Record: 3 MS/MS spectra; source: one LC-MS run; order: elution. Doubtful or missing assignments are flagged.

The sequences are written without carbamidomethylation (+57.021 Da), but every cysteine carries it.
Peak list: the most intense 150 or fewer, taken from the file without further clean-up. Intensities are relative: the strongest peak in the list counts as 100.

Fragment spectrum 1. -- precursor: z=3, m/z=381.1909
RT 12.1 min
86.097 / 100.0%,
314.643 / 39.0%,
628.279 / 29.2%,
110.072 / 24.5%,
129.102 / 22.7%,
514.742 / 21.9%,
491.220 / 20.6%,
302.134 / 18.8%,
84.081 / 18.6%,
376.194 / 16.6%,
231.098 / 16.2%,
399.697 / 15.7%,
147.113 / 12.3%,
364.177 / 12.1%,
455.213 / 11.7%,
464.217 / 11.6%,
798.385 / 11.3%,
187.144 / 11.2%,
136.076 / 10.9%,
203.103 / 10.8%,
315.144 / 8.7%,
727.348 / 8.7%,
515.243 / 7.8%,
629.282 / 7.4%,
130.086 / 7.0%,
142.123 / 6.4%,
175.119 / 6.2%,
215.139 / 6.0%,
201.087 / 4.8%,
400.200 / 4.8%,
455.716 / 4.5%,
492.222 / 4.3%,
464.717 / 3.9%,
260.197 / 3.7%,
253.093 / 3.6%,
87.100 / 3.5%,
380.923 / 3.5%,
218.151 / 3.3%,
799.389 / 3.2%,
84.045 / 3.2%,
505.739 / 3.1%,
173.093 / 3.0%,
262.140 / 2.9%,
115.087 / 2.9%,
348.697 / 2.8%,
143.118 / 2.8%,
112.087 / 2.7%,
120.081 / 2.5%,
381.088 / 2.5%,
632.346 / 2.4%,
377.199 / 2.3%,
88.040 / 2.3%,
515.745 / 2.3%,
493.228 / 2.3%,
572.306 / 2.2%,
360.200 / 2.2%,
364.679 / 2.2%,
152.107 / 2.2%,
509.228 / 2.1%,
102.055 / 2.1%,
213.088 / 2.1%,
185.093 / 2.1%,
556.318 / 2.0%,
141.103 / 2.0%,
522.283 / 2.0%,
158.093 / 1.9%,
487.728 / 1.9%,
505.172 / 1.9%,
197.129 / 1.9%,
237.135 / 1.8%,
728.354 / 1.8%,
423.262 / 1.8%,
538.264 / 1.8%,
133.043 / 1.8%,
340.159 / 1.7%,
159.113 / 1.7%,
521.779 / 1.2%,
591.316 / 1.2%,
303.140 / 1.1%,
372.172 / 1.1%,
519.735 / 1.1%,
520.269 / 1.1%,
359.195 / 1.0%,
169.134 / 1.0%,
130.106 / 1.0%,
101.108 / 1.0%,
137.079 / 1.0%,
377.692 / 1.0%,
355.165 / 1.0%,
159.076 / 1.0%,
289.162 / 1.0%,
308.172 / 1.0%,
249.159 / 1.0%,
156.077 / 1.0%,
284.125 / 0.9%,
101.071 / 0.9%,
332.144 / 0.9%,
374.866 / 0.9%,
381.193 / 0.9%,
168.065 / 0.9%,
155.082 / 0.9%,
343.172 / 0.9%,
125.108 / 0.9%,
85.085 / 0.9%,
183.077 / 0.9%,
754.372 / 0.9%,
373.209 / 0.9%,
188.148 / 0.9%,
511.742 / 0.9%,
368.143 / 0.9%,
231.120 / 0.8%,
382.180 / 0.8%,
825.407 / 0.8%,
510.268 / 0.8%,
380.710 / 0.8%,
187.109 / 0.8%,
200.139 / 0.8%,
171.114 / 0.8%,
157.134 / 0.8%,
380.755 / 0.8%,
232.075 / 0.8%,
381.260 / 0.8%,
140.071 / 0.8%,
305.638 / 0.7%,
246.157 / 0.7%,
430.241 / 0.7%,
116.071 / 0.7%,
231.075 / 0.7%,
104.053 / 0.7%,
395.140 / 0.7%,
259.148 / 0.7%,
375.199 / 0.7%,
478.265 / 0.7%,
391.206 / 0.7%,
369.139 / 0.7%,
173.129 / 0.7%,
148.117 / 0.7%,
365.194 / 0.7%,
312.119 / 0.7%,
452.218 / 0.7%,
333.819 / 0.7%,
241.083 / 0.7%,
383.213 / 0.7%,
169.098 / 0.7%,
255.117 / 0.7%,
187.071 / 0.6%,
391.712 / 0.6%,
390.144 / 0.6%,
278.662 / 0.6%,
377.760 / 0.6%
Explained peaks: no ion series assigned
Proposed peptides: no reliable match

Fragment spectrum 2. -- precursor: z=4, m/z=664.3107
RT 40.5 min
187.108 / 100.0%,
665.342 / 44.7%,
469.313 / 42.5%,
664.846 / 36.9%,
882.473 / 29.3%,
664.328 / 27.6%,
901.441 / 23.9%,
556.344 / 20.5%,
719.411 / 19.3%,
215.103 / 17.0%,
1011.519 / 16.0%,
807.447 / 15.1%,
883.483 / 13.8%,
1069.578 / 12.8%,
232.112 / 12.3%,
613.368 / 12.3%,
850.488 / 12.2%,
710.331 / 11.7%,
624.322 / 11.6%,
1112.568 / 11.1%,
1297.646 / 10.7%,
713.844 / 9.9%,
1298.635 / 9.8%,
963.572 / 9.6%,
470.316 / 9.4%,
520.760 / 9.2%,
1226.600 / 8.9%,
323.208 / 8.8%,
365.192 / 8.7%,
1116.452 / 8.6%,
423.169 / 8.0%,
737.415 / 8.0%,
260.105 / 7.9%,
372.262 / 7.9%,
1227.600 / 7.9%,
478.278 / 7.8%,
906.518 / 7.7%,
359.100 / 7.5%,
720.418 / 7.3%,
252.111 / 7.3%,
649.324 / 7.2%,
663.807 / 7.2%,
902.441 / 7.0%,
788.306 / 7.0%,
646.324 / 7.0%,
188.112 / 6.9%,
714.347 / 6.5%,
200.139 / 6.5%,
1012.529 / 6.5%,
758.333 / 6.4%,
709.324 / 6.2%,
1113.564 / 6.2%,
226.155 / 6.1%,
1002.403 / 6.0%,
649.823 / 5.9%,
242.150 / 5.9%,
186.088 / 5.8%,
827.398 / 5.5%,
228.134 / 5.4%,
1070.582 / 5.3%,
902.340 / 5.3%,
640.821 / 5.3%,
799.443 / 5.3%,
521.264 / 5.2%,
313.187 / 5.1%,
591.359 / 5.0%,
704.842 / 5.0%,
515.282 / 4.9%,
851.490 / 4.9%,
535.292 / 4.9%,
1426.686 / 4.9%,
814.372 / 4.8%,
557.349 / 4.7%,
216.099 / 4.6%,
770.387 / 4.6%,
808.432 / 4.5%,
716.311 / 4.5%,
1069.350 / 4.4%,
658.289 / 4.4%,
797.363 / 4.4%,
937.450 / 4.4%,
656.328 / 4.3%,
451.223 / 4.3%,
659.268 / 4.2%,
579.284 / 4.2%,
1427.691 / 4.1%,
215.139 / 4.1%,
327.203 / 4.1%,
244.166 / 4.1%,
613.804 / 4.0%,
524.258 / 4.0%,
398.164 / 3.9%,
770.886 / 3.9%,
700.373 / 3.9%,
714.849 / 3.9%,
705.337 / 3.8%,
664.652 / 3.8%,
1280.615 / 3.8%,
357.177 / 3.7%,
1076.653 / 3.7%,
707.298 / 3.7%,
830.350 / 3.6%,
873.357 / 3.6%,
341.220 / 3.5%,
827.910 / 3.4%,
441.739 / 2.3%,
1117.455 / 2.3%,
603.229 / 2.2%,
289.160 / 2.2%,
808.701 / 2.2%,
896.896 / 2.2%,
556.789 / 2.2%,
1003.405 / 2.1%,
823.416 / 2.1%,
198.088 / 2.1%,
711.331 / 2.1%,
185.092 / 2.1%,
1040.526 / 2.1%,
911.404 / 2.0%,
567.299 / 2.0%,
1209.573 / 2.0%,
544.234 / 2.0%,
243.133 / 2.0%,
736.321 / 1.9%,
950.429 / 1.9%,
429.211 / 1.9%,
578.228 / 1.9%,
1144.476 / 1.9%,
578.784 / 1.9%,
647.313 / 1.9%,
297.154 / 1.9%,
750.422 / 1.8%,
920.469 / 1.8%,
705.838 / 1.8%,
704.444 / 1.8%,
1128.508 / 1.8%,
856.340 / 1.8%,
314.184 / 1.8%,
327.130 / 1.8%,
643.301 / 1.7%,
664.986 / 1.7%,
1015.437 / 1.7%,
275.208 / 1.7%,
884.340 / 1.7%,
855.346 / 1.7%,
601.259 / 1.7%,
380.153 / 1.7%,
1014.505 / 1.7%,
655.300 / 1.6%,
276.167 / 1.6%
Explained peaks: no ion series assigned
Proposed peptides: not identified

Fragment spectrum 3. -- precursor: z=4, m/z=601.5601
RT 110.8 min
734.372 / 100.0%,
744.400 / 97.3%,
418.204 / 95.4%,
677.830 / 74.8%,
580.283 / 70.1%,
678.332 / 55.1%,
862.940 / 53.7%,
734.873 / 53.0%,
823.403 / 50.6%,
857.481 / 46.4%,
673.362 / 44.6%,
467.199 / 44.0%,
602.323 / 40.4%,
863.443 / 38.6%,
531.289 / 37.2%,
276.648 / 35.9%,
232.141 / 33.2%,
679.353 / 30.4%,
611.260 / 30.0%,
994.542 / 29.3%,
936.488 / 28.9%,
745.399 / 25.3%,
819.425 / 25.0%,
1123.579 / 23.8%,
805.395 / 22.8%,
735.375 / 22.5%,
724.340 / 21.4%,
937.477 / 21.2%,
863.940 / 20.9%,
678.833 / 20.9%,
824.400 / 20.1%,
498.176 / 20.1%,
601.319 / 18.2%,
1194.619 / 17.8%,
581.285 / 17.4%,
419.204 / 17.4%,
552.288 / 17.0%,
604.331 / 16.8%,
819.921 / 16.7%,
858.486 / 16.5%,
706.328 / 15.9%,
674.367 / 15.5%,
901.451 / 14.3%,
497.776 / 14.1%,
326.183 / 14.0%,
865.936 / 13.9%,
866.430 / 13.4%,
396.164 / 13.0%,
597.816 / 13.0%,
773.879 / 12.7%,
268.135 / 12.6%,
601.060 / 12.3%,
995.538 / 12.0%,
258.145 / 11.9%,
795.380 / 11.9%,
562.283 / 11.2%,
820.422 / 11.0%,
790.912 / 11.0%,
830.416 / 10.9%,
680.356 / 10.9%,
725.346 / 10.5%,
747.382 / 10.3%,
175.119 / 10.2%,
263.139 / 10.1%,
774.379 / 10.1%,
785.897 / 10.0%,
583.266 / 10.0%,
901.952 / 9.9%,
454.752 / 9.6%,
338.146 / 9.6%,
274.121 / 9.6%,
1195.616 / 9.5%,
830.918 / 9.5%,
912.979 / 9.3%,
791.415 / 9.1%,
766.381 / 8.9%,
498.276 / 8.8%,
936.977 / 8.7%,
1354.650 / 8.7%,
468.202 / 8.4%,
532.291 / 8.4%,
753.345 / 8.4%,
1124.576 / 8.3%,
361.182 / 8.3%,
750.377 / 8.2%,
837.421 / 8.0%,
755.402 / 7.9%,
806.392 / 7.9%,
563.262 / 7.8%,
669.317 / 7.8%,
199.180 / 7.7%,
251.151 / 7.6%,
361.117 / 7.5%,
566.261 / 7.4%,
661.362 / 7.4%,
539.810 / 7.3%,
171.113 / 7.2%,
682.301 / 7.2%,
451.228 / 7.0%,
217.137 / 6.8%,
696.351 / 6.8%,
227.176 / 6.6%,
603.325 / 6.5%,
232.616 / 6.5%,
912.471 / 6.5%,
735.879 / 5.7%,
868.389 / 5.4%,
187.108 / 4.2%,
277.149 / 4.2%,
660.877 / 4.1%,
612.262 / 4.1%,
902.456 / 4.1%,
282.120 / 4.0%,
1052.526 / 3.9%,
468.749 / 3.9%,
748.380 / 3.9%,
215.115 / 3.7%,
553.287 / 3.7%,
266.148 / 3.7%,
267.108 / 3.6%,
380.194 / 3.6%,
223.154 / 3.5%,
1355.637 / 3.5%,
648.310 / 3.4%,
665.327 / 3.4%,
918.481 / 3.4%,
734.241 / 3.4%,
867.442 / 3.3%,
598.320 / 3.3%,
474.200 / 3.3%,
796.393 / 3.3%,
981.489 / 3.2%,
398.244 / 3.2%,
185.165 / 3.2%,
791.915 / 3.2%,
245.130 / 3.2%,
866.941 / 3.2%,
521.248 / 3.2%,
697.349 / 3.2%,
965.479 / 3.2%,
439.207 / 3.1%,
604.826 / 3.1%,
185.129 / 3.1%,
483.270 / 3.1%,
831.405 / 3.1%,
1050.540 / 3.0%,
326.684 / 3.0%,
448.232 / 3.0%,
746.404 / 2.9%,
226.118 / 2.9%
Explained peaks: no ion series assigned
Proposed peptides: no reliable match

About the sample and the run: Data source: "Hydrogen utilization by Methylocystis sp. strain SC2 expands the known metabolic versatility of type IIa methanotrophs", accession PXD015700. The sample analysed here came from Methylocystis hydrogenophila. The study tests whether the type IIa methanotroph Methylocystis sp. strain SC2 can use hydrogen together with methane to raise biomass and protein yield. Cultures were grown at different CH4/O2 ratios with or without added H2, and their proteomes were compared by label-free proteomics. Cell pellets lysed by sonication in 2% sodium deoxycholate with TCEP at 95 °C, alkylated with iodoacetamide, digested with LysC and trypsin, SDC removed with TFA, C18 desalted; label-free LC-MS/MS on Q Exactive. The sample: strain: SC2; material: cells. Enzyme used for proteolysis: trypsin. What were the spectra measured on? Q Exactive.